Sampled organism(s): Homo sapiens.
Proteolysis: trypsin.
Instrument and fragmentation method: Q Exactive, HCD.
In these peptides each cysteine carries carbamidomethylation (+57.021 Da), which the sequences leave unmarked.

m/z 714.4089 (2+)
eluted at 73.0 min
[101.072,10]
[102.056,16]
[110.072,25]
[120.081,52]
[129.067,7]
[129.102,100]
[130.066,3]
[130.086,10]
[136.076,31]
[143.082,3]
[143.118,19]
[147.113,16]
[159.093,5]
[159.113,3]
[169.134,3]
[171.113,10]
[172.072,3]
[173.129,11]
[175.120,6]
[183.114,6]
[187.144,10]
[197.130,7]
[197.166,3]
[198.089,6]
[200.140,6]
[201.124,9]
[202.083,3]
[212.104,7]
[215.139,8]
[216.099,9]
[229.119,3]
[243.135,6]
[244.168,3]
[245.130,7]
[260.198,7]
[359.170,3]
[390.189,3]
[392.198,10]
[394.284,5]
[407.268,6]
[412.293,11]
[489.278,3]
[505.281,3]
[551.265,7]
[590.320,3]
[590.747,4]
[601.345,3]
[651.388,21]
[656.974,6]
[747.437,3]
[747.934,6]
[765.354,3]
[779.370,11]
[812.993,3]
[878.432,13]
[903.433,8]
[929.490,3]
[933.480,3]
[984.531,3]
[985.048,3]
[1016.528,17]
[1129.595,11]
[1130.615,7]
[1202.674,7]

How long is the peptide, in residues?
A total of 12 residues.

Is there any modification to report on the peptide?
No modifications to list.

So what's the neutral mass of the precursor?
1426.803 Da, from (m/z − 1.00728) × 2.

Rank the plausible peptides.
GIKLSFMPFFLK
Probability: 0.99
Close rivals: n/a

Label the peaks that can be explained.
- 120.081: immonium F
- 129.102: y1-H2O
- 130.086: y1-NH3
- 143.118: a2
- 147.113: y1
- 171.113: b2
- 260.198: y2
- 392.198: PFF internal
- 394.284: b4-H2O
- 407.268: y3
- 412.293: b4
- 505.281: PFFL internal
- 651.388: y5
- 929.490: y7
- 1016.528: y8

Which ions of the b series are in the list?
b2 and b4.